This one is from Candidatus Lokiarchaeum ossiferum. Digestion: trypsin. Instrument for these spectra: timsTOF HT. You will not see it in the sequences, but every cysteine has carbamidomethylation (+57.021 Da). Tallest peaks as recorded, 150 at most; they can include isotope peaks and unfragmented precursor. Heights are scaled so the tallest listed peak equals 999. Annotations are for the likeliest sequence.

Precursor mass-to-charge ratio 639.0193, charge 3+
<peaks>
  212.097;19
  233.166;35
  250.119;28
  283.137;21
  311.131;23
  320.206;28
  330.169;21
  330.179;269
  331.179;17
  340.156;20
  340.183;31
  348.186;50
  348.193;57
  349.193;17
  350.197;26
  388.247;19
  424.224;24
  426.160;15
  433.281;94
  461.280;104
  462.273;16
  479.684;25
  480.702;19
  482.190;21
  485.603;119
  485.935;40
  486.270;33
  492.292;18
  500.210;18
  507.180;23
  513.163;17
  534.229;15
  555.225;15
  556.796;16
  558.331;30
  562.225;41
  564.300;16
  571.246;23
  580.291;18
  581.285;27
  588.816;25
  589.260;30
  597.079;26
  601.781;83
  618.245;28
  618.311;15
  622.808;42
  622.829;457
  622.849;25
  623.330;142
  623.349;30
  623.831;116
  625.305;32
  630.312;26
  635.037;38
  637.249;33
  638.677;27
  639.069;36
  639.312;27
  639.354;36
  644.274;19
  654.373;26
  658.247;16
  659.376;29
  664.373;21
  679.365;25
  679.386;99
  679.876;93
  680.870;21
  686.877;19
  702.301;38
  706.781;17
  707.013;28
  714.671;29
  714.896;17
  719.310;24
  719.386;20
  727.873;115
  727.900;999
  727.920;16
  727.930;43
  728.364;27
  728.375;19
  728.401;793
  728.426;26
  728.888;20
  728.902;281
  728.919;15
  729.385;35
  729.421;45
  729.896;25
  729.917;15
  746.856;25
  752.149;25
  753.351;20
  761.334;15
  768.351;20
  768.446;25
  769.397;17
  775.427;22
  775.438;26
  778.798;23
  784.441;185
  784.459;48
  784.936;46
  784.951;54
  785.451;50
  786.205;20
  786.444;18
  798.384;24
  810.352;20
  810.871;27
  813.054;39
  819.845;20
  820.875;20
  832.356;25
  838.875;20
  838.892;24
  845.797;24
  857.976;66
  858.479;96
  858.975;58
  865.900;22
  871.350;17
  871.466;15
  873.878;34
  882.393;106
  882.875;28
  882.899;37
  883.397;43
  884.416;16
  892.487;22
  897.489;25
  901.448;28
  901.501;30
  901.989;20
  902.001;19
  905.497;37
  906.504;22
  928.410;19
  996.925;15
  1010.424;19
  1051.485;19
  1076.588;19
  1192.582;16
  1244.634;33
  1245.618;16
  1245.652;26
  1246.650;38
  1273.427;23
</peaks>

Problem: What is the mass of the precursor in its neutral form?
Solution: Take the m/z, subtract 1.00728, multiply what remains by 3, and you get 1914.036 Da.

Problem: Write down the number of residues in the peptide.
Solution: 16 amino acid residues.

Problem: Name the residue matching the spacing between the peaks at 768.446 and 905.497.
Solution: Observed difference: 137.051. Matching residue: histidine (H). Residue mass: 137.059.

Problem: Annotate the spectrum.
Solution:
y4: 492.292
y6 +YI: 768.446
y7 +H: 905.497
y10 +PQN: 1244.634
y10²⁺: 622.829
y11²⁺ +L: 679.365
y12²⁺ +P: 727.900
y13²⁺ +I: 784.441
y14²⁺ +F: 857.976
y15²⁺ +S: 901.501
b3 +LSF: 348.193
b4 +I: 461.280
b5 +P: 558.331
y12-NH3²⁺: 719.386
y15-H2O²⁺: 892.487
b3-H2O: 330.179
a4: 433.281
YIF internal: 424.224
b3-H2O M+1: 331.179
b3 M+1: 349.193
y10²⁺ M+1: 623.330
y10²⁺ M+2: 623.831
y13²⁺ M+1: 784.936
y14²⁺ M+1: 858.479
y14²⁺ M+2: 858.975
y15²⁺ M+1: 902.001
y7 M+1: 906.504

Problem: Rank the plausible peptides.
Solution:
1. LSFIPLPQNHYIFIGR (confident, 99%)